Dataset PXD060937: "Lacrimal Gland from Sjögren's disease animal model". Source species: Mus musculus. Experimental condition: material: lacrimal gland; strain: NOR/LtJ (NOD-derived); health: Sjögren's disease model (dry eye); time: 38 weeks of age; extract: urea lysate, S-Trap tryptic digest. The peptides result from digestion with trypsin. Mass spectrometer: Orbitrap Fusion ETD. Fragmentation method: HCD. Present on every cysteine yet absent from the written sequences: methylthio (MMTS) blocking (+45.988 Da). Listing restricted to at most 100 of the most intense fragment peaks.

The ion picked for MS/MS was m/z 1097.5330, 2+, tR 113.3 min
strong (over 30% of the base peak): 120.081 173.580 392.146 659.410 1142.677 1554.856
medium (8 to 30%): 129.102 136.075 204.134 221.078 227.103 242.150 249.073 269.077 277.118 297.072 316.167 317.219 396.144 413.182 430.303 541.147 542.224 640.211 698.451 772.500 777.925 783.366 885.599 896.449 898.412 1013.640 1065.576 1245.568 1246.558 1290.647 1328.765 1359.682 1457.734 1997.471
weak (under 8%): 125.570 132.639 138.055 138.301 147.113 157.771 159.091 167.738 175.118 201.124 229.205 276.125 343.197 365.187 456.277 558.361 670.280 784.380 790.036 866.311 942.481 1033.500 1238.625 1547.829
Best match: VCFEDPEWEQLITQLLGK
Certainty: 99%
Other candidates: none
Mods: only the fixed ones; Formula: C99H152N22O30S2; Calculated mass: 2193.0486 Da; Precursor error: +1.3 ppm; Intensity explained: 59%; Cleavages seen: 13 of 17; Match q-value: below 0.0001; From protein: Myb-binding protein 1A (Mybbp1a, Q7TPV4); Residues: 1042-1059
Marked peaks:
| m/z | ion |
|---|---|
| 1554.86 | y13 |
| 659.41 | y6 |
| 1142.68 | y10 |
| 120.08 | imm. F |
| 392.15 | internal-FED |
| 772.50 | y7 |
| 1328.77 | y11 |
| 249.07 | b2 |
| 317.22 | y3 |
| 204.13 | y2 |
| 221.08 | a2 |
| 1013.64 | y9 |
| 277.12 | internal-FE |
| 129.10 | y1-H2O |
| 430.30 | y4 |
| 783.37 | internal-PEWEQL |
| 541.15 | internal-CFED |
| 413.18 | internal-PEW |
| 396.14 | b3 |
| 297.07 | internal-CF |
| 227.10 | internal-PE |
| 269.08 | internal-CF-CO |
| 777.93 | y13++ |
| 542.22 | internal-PEWE |
| 242.15 | internal-QL |
| 640.21 | b5 |
| 343.20 | internal-ITQ |
| 147.11 | y1 |
| 159.09 | imm. W |
| 866.31 | b7 |
| 670.28 | internal-PEWEQ |
| 558.36 | y5 |